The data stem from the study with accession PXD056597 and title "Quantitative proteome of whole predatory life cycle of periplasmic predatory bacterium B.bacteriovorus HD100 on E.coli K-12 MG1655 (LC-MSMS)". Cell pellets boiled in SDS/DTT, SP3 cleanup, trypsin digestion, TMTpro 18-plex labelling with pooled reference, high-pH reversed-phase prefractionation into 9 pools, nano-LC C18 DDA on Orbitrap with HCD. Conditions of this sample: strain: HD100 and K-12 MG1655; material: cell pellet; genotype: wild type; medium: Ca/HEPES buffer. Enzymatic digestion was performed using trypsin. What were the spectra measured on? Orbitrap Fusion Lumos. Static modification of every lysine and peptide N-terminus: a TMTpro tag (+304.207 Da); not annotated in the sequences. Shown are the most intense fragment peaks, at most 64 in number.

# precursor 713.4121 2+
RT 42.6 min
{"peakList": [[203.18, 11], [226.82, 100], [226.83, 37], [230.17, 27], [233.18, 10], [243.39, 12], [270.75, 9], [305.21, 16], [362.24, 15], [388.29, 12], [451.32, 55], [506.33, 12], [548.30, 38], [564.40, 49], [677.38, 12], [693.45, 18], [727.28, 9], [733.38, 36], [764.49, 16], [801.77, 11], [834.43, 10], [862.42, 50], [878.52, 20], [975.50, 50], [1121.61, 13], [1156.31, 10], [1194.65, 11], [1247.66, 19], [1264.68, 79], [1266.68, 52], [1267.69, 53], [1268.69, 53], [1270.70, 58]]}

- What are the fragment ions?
  451.32: y1, 564.40: y2, 693.45: y3, 764.49: y4, 878.52: y5, 362.24: b1, 548.30: b3, 733.38: b5, 862.42: b6, 975.50: b7, 834.43: a6, 305.21: whole tag

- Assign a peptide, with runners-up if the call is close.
    GADNAEIK [very high]

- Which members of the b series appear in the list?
  b1, b3, b5, b6 and b7.

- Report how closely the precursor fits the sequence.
  The deviation from the calculated m/z of 713.4133 is -1.7 ppm.

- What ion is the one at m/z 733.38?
  The peak at m/z 733.38 comes from b5, that is, the first 5 residues (GADNA), charge 1+.

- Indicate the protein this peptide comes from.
  Adventurous gliding motility protein U (agmU, Q6MMZ1), residues 545 to 552.